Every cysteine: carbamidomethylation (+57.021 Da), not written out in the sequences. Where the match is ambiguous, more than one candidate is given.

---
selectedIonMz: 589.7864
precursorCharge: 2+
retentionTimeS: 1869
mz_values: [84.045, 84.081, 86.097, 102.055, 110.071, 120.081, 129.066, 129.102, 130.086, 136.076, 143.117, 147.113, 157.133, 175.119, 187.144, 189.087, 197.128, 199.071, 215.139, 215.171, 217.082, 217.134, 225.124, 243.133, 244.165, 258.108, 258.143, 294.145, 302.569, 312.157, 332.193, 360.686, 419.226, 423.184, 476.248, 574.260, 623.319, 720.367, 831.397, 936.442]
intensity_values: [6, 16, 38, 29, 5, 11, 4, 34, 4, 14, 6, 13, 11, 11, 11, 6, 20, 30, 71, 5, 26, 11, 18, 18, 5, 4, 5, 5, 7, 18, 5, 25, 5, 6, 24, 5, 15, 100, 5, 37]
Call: ELSEPFGSGQK (prob. 99%)
Mods: none
Monoisotopic mass: 1177.5615 Da
Matched intensity: 82%
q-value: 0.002
Taxon: Frankia alni
Residues the ladder does not order: E1-L2, S3-E4, G9-Q10
Peak assignments: y1 147.11 | y3 332.19 | y4 419.23 | y5 476.25 | y6 623.32 | y6++ 312.16 | y7 720.37 | y7++ 360.69 | y9 936.44 | b2 243.13 | y1-H2O 129.10 | y1-NH3 130.09 | y2-NH3 258.14 | y8-H2O 831.40 | b2-H2O 225.12 | a1 102.06 | a2 215.14 | int(SE-CO) 189.09 | int(SE-H2O) 199.07 | int(SE) 217.08 | int(PFGSGQ) 574.26 | E-H2O immonium 84.05 | K-NH3 immonium 84.08 | L/I immonium 86.10 | F immonium 120.08

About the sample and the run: Sample origin: Frankia alni. Recorded for this sample: strain: ACN14a. Proteins were subjected to digestion with trypsin. Tandem mass spectra were obtained on Q Exactive HF.